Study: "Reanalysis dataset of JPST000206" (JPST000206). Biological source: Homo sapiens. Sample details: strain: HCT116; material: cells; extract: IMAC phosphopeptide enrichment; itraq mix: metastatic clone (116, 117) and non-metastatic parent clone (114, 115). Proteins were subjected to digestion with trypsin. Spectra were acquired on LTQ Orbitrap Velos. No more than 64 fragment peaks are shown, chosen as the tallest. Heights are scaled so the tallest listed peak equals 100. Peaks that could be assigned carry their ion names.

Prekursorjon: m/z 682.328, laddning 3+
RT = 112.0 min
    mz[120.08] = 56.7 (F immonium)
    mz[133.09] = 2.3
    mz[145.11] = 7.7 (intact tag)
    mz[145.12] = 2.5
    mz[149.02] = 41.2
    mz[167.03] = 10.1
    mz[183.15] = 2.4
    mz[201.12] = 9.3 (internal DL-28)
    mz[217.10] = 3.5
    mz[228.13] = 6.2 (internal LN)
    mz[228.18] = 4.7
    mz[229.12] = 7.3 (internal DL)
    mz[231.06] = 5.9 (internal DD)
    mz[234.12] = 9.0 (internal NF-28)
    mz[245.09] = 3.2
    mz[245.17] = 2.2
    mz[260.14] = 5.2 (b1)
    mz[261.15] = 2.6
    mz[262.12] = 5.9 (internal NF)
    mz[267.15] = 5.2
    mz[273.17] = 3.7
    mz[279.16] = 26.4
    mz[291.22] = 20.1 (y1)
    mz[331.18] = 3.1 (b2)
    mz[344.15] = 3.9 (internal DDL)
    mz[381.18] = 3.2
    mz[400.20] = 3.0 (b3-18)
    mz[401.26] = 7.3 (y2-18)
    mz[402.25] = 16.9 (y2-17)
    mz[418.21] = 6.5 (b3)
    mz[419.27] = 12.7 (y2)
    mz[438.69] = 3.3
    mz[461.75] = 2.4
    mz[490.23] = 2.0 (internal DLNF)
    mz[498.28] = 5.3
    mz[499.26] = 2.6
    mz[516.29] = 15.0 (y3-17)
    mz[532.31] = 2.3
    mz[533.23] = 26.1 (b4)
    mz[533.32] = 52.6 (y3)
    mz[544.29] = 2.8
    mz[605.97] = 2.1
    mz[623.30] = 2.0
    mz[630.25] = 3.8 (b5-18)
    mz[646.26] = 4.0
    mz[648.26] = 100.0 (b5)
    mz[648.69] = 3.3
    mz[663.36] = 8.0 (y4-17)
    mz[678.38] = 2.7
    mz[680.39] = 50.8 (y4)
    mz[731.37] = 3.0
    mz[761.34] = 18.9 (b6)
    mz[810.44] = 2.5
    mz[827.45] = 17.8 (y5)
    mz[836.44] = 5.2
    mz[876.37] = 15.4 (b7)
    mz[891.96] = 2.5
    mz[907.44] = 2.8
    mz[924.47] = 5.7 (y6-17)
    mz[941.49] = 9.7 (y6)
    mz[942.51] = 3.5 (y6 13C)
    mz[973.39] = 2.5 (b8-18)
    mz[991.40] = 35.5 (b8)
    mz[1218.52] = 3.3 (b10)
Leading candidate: (itraq4)-DASDDLDDLNFFNQK(itraq4)
Match probability: 99%
Modifications: an iTRAQ 4-plex tag on the N-terminus and an iTRAQ 4-plex tag on K15 | Molecular formula: C83[13C]6H133N21[15N]2O32 | Theoretical neutral mass: 2043.9629 Da | Bond coverage: 14 of 14 | Protein: Eukaryotic translation initiation factor 2 subunit 2 (EIF2S2, P20042) | Order taken from the database: none